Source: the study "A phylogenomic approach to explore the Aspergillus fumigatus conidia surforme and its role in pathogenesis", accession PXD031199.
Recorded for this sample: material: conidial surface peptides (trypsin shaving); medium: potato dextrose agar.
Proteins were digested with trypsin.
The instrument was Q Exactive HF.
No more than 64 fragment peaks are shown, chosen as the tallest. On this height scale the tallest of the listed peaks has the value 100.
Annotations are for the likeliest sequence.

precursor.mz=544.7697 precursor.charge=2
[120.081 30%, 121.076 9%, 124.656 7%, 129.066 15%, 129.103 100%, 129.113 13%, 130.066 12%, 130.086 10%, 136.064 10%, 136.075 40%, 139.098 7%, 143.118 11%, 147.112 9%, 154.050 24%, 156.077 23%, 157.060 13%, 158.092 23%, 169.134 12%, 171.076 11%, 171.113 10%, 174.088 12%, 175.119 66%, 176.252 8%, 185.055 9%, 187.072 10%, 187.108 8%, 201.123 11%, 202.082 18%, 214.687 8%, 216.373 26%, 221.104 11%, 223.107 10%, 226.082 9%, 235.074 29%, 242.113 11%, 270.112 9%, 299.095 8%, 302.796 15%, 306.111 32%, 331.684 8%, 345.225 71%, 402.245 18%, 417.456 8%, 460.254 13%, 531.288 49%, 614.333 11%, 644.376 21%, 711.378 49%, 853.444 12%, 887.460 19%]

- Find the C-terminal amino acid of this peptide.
  That is arginine (R).

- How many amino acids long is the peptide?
  Peptide length = 10 residues.

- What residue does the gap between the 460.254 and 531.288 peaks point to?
  The spacing comes out at 71.034. That corresponds to alanine (A), residue mass 71.037.

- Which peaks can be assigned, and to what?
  [(175.12, "y1"), (345.23, "y3"), (460.25, "y4"), (531.29, "y5"), (644.38, "y6"), (887.46, "y8"), (202.08, "b2"), (158.09, "y1-NH3"), (185.06, "b2-NH3"), (299.10, "b3-NH3"), (174.09, "a2"), (129.11, "imm R")]

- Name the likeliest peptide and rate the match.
  NSNEIADGIR 0.99

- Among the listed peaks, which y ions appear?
  y1, y3, y4, y5, y6 and y8.